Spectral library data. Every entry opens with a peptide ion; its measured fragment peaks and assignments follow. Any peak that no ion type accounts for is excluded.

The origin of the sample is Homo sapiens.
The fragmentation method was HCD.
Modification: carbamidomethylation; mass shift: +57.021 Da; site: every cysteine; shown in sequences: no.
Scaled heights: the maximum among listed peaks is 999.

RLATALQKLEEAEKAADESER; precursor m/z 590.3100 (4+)
(101.071, 183) [imm Q]
(102.056, 120) [imm E]
(145.097, 362) [internal AT-CO]
(155.082, 154) [internal AT-H2O]
(157.134, 895) [internal LA-CO]
(158.092, 34) [y1-NH3]
(173.093, 328) [internal AT]
(175.119, 398) [y1]
(183.077, 72) [internal EA-H2O]
(185.129, 485) [internal LA]
(201.087, 57) [internal EA]
(215.139, 115) [internal LE-CO]
(225.124, 36) [internal LE-H2O]
(226.119, 217) [internal ATA-H2O]
(241.081, 36) [internal EE-H2O]
(242.150, 173) [internal LQ]
(243.133, 62) [internal LE]
(244.131, 34) [internal ATA]
(257.161, 78) [b5²⁺]
(259.094, 32) [internal EE]
(268.167, 131) [internal LAT-H2O]
(286.176, 108) [internal LAT]
(313.187, 40) [internal ALQ]
(329.184, 28) [internal AEK]
(330.130, 74) [internal EEA]
(357.212, 31) [internal LATA]
(370.245, 76) [internal LQK]
(391.194, 244) [y3]
(414.235, 30) [internal TALQ]
(453.222, 212) [y8²⁺]
(502.229, 39) [y4-H2O]
(508.737, 76) [y9-H2O²⁺]
(520.237, 472) [y4]
(553.259, 105) [y10²⁺]
(608.780, 38) [y11-H2O²⁺]
(615.976, 29) [y16³⁺]
(617.780, 130) [y11²⁺]
(635.263, 312) [y5]
(639.656, 63) [y17³⁺]
(639.989, 104) [y17³⁺ 13C]
(673.344, 121) [y18³⁺]
(682.302, 180) [y12²⁺]
(697.019, 80) [y19³⁺]
(706.300, 743) [y6]
(738.843, 291) [y13²⁺]
(777.338, 999) [y7]
(802.891, 326) [y14²⁺]
(857.919, 124) [y15-H2O²⁺]
(858.413, 157) [y15-NH3²⁺]
(866.919, 78) [y15²⁺]
(905.434, 278) [y8]
(1034.465, 102) [y9]
(1234.549, 86) [y11]
(1363.581, 68) [y12]
Certainty: 99%

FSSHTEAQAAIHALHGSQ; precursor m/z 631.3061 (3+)
(110.072, 999) [imm H]
(120.081, 676) [imm F]
(130.050, 471) [y1-NH3]
(147.077, 790) [y1]
(195.088, 232) [internal HG]
(197.104, 46) [internal SH-CO]
(200.104, 63) [internal AQ]
(207.113, 148) [a2]
(209.104, 59) [internal HA]
(217.082, 142) [y2-NH3]
(217.100, 60) [b2-H2O]
(223.156, 61) [internal IH-CO]
(225.099, 293) [internal SH]
(234.108, 140) [y2]
(235.107, 54) [b2]
(239.114, 45) [internal HT]
(251.150, 193) [internal IH]
(264.108, 81) [internal HGS-H2O]
(271.143, 49) [y5²⁺]
(273.120, 144) [y3-H2O]
(282.121, 129) [internal HGS]
(291.130, 128) [y3]
(322.188, 301) [internal AIH]
(366.183, 79) [y7-H2O²⁺]
(366.678, 78) [y7-NH3²⁺]
(375.189, 275) [y7²⁺]
(379.208, 123) [internal ALHG]
(410.180, 150) [y4-H2O]
(428.190, 457) [y4]
(431.203, 58) [a4]
(444.697, 153) [b8²⁺]
(459.195, 63) [b4]
(459.250, 64) [internal HALH]
(480.216, 163) [b9²⁺]
(541.272, 303) [y5]
(594.292, 73) [y6-H2O]
(612.311, 461) [y6]
(640.810, 167) [b12²⁺]
(658.319, 54) [y13-NH3²⁺]
(667.326, 73) [b13-H2O²⁺]
(671.279, 67) [b6-H2O]
(676.322, 178) [b13²⁺]
(676.824, 194) [b13²⁺ 13C]
(689.298, 69) [b6]
(717.363, 69) [y14²⁺]
(731.357, 204) [y7-H2O]
(742.318, 124) [b7-H2O]
(749.367, 676) [y7]
(760.332, 142) [b7]
(820.906, 57) [b16-H2O²⁺]
(844.452, 51) [y8-H2O]
(862.457, 173) [y8]
(871.367, 47) [b8-NH3]
(888.386, 238) [b8]
(933.496, 74) [y9]
(959.425, 248) [b9]
(1004.531, 53) [y10]
(1012.446, 186) [b10-H2O]
(1030.465, 437) [b10]
(1115.565, 51) [y11-NH3]
(1125.528, 147) [b11-H2O]
(1143.533, 98) [b11]
Certainty: 99%

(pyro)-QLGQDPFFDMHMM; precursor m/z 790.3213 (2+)
(110.072, 316) [imm H]
(120.081, 109) [imm F]
(150.058, 46) [y1]
(197.129, 219) [a2]
(225.123, 435) [b2]
(254.150, 130) [a3]
(281.099, 148) [y2]
(282.144, 80) [b3]
(299.172, 669) [internal LGQ]
(301.114, 626) [internal GQD]
(360.155, 78) [internal DPF]
(384.134, 434) [internal DMH]
(392.195, 123) [b4-H2O]
(400.147, 209) [y3-H2O]
(418.158, 813) [y3]
(507.223, 663) [b5-H2O]
(515.174, 163) [internal DMHM]
(525.231, 723) [b5]
(528.211, 172) [y8²⁺]
(531.202, 223) [internal FDMH]
(549.199, 387) [y4]
(605.259, 41) [b6-NH3]
(638.266, 157) [internal PFFDM]
(650.273, 50) [b11²⁺]
(664.226, 444) [y5]
(751.342, 42) [b7-H2O]
(769.352, 31) [b7]
(775.323, 626) [internal PFFDMH]
(811.294, 477) [y6]
(958.362, 209) [y7]
(1037.405, 76) [y8-H2O]
(1055.416, 999) [y8]
(1170.443, 165) [y9]
Certainty: 99%

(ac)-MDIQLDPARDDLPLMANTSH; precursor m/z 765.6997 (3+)
(110.072, 403) [imm H]
(141.103, 42) [internal PA-CO]
(146.064, 205) [a1]
(156.078, 858) [y1]
(169.098, 29) [internal PA]
(174.059, 441) [b1]
(183.150, 591) [internal LP-CO]
(201.125, 632) [internal DI-CO]
(211.145, 395) [internal LP]
(216.098, 38) [internal NT]
(225.100, 252) [y2-H2O]
(229.119, 180) [internal DI]
(242.151, 164) [internal IQ]
(243.110, 420) [y2]
(287.137, 44) [internal ANT]
(289.086, 408) [b2]
(317.128, 29) [internal MAN]
(342.187, 86) [internal PLM]
(344.159, 143) [y3]
(357.177, 172) [internal DIQ]
(374.176, 417) [a3]
(402.171, 476) [b3]
(413.223, 42) [internal PLMA]
(435.713, 304) [y8²⁺]
(440.231, 46) [internal DPAR]
(458.201, 227) [y4]
(512.218, 49) [b4-H2O]
(529.239, 528) [y5]
(530.235, 210) [b4]
(555.255, 999) [internal PARDD]
(642.270, 80) [y6-H2O]
(643.318, 82) [b5]
(660.281, 747) [y6]
(668.341, 345) [internal PARDDL]
(760.376, 49) [y14-H2O²⁺]
(760.868, 107) [y14-NH3²⁺]
(769.381, 364) [y14²⁺]
(773.365, 222) [y7]
(826.898, 83) [y15²⁺]
(852.412, 84) [y8-H2O]
(853.393, 42) [y8-NH3]
(870.419, 594) [y8]
(983.511, 78) [y9]
(1312.593, 451) [b11]
(1425.677, 189) [b12]
Certainty: 99%

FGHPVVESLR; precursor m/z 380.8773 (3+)
(110.072, 265) [imm H]
(112.088, 10) [imm R-NH3]
(120.081, 999) [imm F]
(158.093, 68) [y1-NH3]
(167.093, 124) [internal GH-CO]
(169.134, 268) [internal PV-CO]
(173.129, 65) [internal SL-CO]
(175.119, 344) [y1]
(188.123, 12) [y3²⁺]
(195.088, 526) [internal GH]
(197.129, 102) [internal PV]
(201.124, 70) [internal SL]
(229.118, 17) [internal VE]
(235.119, 66) [internal HP]
(269.642, 70) [b5²⁺]
(271.176, 70) [y2-NH3]
(288.204, 129) [y2]
(324.147, 61) [b3-H2O]
(328.188, 67) [internal VVE]
(334.188, 55) [internal HPV]
(342.156, 437) [b3]
(358.211, 39) [y3-NH3]
(375.236, 734) [y3]
(391.211, 39) [internal GHPV]
(400.237, 55) [y7²⁺]
(439.208, 137) [b4]
(460.257, 13) [y8-NH3²⁺]
(486.268, 313) [y4-H2O]
(504.278, 992) [y4]
(510.283, 215) [a5]
(538.278, 528) [b5]
(585.339, 42) [y5-H2O]
(586.326, 15) [y5-NH3]
(603.347, 543) [y5]
(609.354, 74) [a6]
(637.346, 164) [b6]
(702.410, 87) [y6]
(766.395, 11) [b7]
(781.462, 99) [y7-H2O]
(799.468, 711) [y7]
Certainty: 99%